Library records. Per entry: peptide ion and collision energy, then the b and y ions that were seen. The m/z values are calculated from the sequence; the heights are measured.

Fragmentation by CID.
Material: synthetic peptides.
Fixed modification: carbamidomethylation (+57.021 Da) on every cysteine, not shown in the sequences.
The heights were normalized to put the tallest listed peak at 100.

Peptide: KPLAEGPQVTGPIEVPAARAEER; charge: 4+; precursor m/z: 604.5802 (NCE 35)
175.1190 0.4 y1
217.1057 0.1 y3^2+
226.1550 1.4 b2
244.4647 0.1 y6^3+
268.1437 0.4 y7^3+
270.1630 0.2 b5^2+
300.4946 0.2 y8^3+
304.1616 3.1 y2
330.6748 0.2 y5^2+
333.5174 0.2 y9^3+
339.2391 1.7 b3
347.2001 0.5 b7^2+
366.1934 0.3 y6^2+
376.5316 0.3 y10^3+
401.7119 0.5 y7^2+
410.2762 3.7 b4
411.2294 9.5 b8^2+
450.2383 3.5 y8^2+
460.7636 12.6 b9^2+
499.7725 44.3 y9^2+
532.2898 10.8 y15^3+
574.9760 0.8 y16^3+
588.3246 1.9 b12^2+
596.3402 2.4 b6
607.3269 0.3 y17^3+
620.8359 5.2 y11^2+
626.3340 4.7 y18^3+
644.8666 2.6 b13^2+
669.3482 100.0 y19^3+
669.3622 100.0 y12^2+
693.3930 5.3 b7
697.8730 65.6 y13^2+
704.7198 1.2 b21^3+
709.3879 4.3 b14^2+
730.7220 2.9 y21^3+
731.3795 1.6 y6
747.7339 1.1 b22^3+
748.3968 72.7 y14^2+
758.9221 0.8 b15^2+
763.0729 1.2 y22^3+
797.9310 20.1 y15^2+
802.4166 0.3 y7
807.4485 0.4 b16^2+
821.4516 8.2 b8
842.9670 1.0 b17^2+
861.9603 1.0 y16^2+
878.4856 0.7 b18^2+
899.4694 0.2 y8
910.4867 0.1 y17^2+
920.5200 10.4 b9
938.9974 0.4 y18^2+
956.5362 0.1 b19^2+
998.5378 0.2 y9
1003.5187 0.5 y19^2+
1021.5677 6.2 b10
1056.5760 0.1 b21^2+
1078.5891 8.1 b11
1095.5793 0.1 y21^2+
1121.0973 0.1 b22^2+
1127.5803 0.1 y10
1144.1057 0.1 y22^2+
1175.6418 0.1 b12
1240.6644 0.1 y11

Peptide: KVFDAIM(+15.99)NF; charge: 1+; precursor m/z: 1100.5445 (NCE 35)
375.2391 5.2 b3
427.1646 9.7 y3
490.2660 46.2 b4
540.2487 4.5 y4
561.3031 19.7 b5
611.2858 9.0 y5
674.3872 100.0 b6
726.3127 4.6 y6
821.4226 41.8 b7
873.3811 15.5 y7
935.4655 38.9 b8
972.4495 5.7 y8

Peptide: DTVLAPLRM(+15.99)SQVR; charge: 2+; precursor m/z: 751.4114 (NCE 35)
217.0819 0.4 b2
274.1874 0.7 y2
316.1503 3.0 b3
396.7109 0.2 y6^2+
402.2459 1.7 y3
429.2344 4.0 b4
433.7584 0.2 b8^2+
453.2529 0.2 y7^2+
489.2780 2.2 y4
500.2715 3.1 b5
501.7793 2.0 y8^2+
507.2761 0.2 b9^2+
550.7921 0.3 b10^2+
593.8399 1.8 y10^2+
597.3243 0.4 b6
636.3134 2.3 y5
643.3741 2.1 y11^2+
664.3556 1.0 b12^2+
693.8979 100.0 y12^2+
710.4083 20.6 b7
866.5094 2.5 b8
905.4985 0.4 y7
1002.5513 1.5 y8
1013.5448 0.7 b9
1073.5884 0.5 y9
1100.5769 0.7 b10
1228.6354 1.6 b11
1285.7408 0.1 y11
1327.7039 5.6 b12
1386.7886 0.1 y12

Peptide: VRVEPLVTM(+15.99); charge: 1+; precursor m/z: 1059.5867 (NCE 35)
355.2452 4.9 b3
366.1693 2.9 y3
479.2534 4.6 y4
484.2878 100.0 b4
576.3062 18.8 y5
581.3406 9.9 b5
694.4246 18.9 b6
705.3488 2.0 y6
793.4930 16.4 b7
804.4172 0.6 y7
894.5407 74.2 b8
960.5182 3.9 y8

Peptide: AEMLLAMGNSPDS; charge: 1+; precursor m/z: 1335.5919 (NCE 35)
405.1616 0.5 y4
445.2115 0.8 b4
519.2045 0.1 y5
558.2956 4.9 b5
576.2260 1.9 y6
629.3327 12.9 b6
707.2665 22.6 y7
760.3732 26.5 b7
778.3036 14.9 y8
817.3947 11.6 b8
891.3876 5.5 y9
931.4376 11.0 b9
1004.4717 2.8 y10
1018.4696 100.0 b10
1115.5223 1.1 b11
1135.5122 4.2 y11
1230.5493 7.8 b12
1264.5548 0.2 y12

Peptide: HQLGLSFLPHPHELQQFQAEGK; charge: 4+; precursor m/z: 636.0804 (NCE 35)
190.1080 0.2 b3^2+
204.1343 3.8 y2
266.1248 3.3 b2
275.1608 0.8 b5^2+
318.6768 1.1 b6^2+
333.1768 1.9 y3
340.1741 1.7 y6^2+
377.5417 0.6 b10^3+
379.2088 1.4 b3
392.2110 1.4 b7^2+
404.2034 5.5 y7^2+
404.2140 5.5 y4
436.2303 2.8 b4
448.7531 2.8 b8^2+
455.5789 0.8 b12^3+
468.2327 2.6 y8^2+
471.2370 1.2 y12^3+
498.5931 5.6 b13^3+
516.9233 2.1 y13^3+
524.7747 3.2 y9^2+
532.2725 9.5 y5
536.2878 11.0 b14^3+
549.2742 22.1 y14^3+
549.3143 22.1 b5
578.9740 43.2 b15^3+
586.9689 7.4 y15^3+
589.2960 2.4 y10^2+
614.3353 9.1 b11^2+
621.6602 30.8 b16^3+
635.9917 0.3 y16^3+
636.3464 0.3 b6
657.8255 1.5 y11^2+
665.0024 2.8 y17^3+
670.6830 3.9 b17^3+
679.3409 17.4 y6
682.8647 3.9 b12^2+
702.6971 1.2 y18^3+
706.3519 11.6 y12^2+
713.3692 5.5 b18^3+
737.0482 6.2 b19^3+
747.3860 9.9 b13^2+
759.3989 12.5 y20^3+
774.8813 5.8 y13^2+
780.0624 11.7 b20^3+
783.4148 25.7 b7
802.0851 2.4 y21^3+
803.9281 16.0 b14^2+
807.3995 16.9 y7
823.4077 100.0 y14^2+
867.9573 12.5 b15^2+
879.9497 6.1 y15^2+
896.4988 15.3 b8
931.9866 6.7 b16^2+
935.4581 5.8 y8
993.5516 0.2 b9
1005.5209 2.3 b17^2+
1048.5422 0.8 y9
1053.5420 0.2 y18^2+
1069.5502 0.4 b18^2+
1082.0527 2.2 y19^2+
1130.6106 1.2 b10
1177.5848 0.5 y10
1227.6633 0.2 b11
1314.6437 0.5 y11
1411.6964 2.7 y12

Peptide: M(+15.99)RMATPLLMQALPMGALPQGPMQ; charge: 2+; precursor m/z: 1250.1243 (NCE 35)
375.1697 1.0 y3
432.1911 7.1 y4
435.1843 1.2 b3
506.2214 0.9 b4
560.2497 0.7 y5
607.2690 5.3 b5
630.8167 0.1 b11^2+
657.3025 74.1 y6
687.3588 0.2 b12^2+
704.3218 0.1 b6
770.3865 11.5 y7
801.4053 0.9 b14^2+
817.4059 2.8 b7
841.4236 0.6 y8
865.4346 1.1 b16^2+
898.4451 4.0 y9
921.9767 0.7 b17^2+
930.4899 6.8 b8
970.5031 0.5 b18^2+
1029.4856 1.2 y10
1034.5323 1.8 b19^2+
1061.5304 9.8 b9
1111.5695 1.3 b21^2+
1126.5383 100.0 y11
1177.0897 4.0 b22^2+
1189.5890 7.0 b10
1239.6224 2.6 y12
1260.6261 5.1 b11
1310.6595 14.9 y13
1373.7102 88.0 b12
1438.7181 4.1 y14
1470.7629 1.1 b13
1569.7585 4.2 y15
1601.8035 6.9 b14
1658.8250 1.8 b15
1682.8427 1.6 y16
1729.8621 8.3 b16
1795.9268 0.1 y17
1842.9460 46.9 b17
1892.9795 5.3 y18
1939.9989 0.5 b18
1994.0272 1.1 y19

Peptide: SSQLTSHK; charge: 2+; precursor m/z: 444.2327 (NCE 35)
147.1128 32.5 y1
175.0713 17.0 b2
284.1717 24.3 y2
303.1299 23.2 b3
357.2007 69.3 y6^2+
371.1799 44.5 b7^2+
371.2037 44.5 y3
400.7167 54.4 y7^2+
416.2140 41.2 b4
472.2514 100.0 y4
585.3355 70.4 y5
604.2937 29.8 b6
713.3940 32.3 y6
741.3526 21.8 b7

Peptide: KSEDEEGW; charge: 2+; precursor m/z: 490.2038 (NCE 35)
205.0972 39.2 y1
216.1343 9.0 b2
262.1186 52.8 y2
295.1268 0.1 b5^2+
345.1768 13.2 b3
359.6481 0.3 b6^2+
388.1589 1.0 b7^2+
391.1612 13.5 y3
460.2038 12.3 b4
520.2038 5.2 y4
589.2464 31.4 b5
635.2308 11.8 y5
718.2890 92.3 b6
764.2733 3.5 y6
775.3104 100.0 b7
851.3054 1.4 y7

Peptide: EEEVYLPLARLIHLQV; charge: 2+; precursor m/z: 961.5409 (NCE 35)
359.2289 3.2 y3
388.1351 3.5 b3
475.3007 1.6 y8^2+
487.2035 3.9 b4
496.2878 14.5 y4
580.3691 2.7 y10^2+
600.8166 1.9 b10^2+
609.3719 3.1 y5
636.9112 4.1 y11^2+
650.2668 7.0 b5
657.3586 1.3 b11^2+
718.4428 6.5 y12^2+
722.4559 3.2 y6
763.3509 7.5 b6
782.4301 22.7 b13^2+
838.9722 47.7 b14^2+
860.4036 3.8 b7
878.5571 9.9 y7
897.0197 7.4 y15^2+
903.0015 48.4 b15^2+
949.5942 7.3 y8
973.4877 0.6 b8
1044.5248 2.0 b9
1062.6782 4.6 y9
1159.7310 100.0 y10
1200.6259 4.7 b10
1272.8151 18.9 y11
1313.7100 6.2 b11
1426.7941 36.2 b12
1435.8784 12.8 y12
1534.9468 2.2 y13
1563.8529 9.0 b13
1663.9894 0.9 y14
1676.9370 3.9 b14

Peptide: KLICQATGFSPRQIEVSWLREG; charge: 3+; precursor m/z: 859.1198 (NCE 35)
242.1863 0.3 b2
258.1541 0.4 b4^2+
322.1834 1.1 b5^2+
355.2704 3.3 b3
361.1830 1.8 y3
374.1928 1.4 y6^2+
408.2258 1.3 b7^2+
423.7271 0.4 y7^2+
474.2671 3.8 y4
488.2484 1.7 y8^2+
510.2708 2.7 b9^2+
515.3010 3.9 b4
602.3132 5.2 b11^2+
643.3596 4.5 b5
660.3464 6.5 y5
680.3637 6.5 b12^2+
714.3967 8.5 b6
735.3966 23.5 y12^2+
744.3930 7.4 b13^2+
747.3784 17.7 y6
778.9126 15.4 y13^2+
800.9351 9.1 b14^2+
815.4444 15.5 b7
846.4468 8.2 y7
852.4468 2.0 y14^2+
865.4564 1.5 b15^2+
872.4658 2.9 b8
880.9576 16.1 y15^2+
931.4814 45.6 y16^2+
958.5065 6.2 b17^2+
966.9999 47.9 y17^2+
975.4894 9.1 y8
1019.5342 5.1 b9
1031.0293 35.4 y18^2+
1051.5463 4.4 b18^2+
1088.5735 7.2 y9
1106.5663 6.5 b10
1108.0883 5.7 b19^2+
1111.0446 100.0 y19^2+
1167.5865 99.4 y20^2+
1203.6190 4.0 b11
1216.6321 6.6 y10
1224.1287 62.0 y21^2+
1250.6602 0.6 b21^2+
1359.7202 0.8 b12
1372.7332 1.1 y11
1469.7859 0.4 y12
1487.7787 0.1 b13
1861.9556 0.1 y16
1916.0059 0.1 b17